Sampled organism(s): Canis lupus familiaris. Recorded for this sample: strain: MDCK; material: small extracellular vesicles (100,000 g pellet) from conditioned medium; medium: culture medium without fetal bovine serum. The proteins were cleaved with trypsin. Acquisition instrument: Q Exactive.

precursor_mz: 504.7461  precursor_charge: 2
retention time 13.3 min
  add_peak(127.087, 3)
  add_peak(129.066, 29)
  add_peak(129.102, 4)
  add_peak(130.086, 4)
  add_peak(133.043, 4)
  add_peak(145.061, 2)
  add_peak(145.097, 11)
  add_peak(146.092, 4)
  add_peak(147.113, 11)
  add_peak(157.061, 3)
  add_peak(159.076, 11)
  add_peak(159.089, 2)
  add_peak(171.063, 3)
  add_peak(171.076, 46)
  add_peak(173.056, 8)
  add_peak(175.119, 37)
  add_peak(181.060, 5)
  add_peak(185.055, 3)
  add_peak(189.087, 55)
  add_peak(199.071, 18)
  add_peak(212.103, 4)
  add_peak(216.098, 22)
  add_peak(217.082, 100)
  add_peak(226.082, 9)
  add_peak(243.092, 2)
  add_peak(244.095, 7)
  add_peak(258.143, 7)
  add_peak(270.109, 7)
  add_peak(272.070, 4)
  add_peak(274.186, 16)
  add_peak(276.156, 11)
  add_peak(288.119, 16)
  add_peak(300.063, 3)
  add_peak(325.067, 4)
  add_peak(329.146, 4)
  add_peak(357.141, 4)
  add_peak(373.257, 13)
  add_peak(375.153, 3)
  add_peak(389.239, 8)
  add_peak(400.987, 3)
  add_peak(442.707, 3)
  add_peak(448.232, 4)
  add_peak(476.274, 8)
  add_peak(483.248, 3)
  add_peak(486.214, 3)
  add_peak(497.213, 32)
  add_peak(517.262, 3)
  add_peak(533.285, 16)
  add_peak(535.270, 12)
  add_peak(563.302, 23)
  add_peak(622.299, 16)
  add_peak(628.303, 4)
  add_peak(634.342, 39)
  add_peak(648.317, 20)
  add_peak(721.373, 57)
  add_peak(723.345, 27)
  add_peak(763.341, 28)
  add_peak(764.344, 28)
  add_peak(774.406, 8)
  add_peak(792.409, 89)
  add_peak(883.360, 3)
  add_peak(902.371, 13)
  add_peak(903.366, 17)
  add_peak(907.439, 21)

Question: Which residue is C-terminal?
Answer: Lysine, K.

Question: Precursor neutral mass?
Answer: By the relation M = (m/z − 1.00728) × 2, M is 1007.478 Da.

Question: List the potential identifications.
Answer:
  TDASASSLEK (0.99)

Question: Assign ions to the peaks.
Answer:
147.113 y1
276.156 y2
389.239 y3
476.274 y4
563.302 y5
634.342 y6
721.373 y7
792.409 y8
907.439 y9
217.082 b2
288.119 b3
375.153 b4
129.102 y1-H2O
130.086 y1-NH3
258.143 y2-H2O
774.406 y8-H2O
199.071 b2-H2O
270.109 b3-H2O
357.141 b4-H2O
189.087 a2
159.076 int(AS)

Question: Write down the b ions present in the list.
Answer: b2, b3 and b4.

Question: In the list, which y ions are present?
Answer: y1, y2, y3, y4, y5, y6, y7, y8 and y9.

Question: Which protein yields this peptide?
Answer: Pro-cathepsin H (A0A8C0RUZ6), residues 23 to 32; the same sequence is also encoded elsewhere (other genes: 3).